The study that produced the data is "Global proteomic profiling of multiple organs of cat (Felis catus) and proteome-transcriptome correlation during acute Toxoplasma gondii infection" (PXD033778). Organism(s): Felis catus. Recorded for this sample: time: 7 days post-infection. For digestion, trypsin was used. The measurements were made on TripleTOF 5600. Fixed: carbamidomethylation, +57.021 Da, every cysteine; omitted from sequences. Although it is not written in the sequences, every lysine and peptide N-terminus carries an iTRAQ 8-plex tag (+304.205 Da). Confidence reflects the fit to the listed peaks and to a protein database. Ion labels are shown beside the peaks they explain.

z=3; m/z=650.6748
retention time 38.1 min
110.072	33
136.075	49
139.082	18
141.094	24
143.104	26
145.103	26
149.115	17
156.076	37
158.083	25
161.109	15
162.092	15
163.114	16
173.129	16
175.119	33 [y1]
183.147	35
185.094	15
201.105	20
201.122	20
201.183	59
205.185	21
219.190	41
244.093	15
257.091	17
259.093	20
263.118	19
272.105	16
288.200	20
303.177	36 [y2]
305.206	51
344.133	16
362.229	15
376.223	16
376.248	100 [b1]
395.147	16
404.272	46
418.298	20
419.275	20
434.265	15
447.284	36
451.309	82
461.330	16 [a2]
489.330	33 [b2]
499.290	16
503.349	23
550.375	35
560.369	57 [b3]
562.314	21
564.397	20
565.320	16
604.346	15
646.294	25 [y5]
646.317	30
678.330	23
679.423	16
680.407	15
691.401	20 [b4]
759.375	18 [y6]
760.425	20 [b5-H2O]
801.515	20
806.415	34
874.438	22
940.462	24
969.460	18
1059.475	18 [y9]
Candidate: AIAMSLGQDIPMDQR
Estimated probability: 99%
Share of listed intensity explained: 22%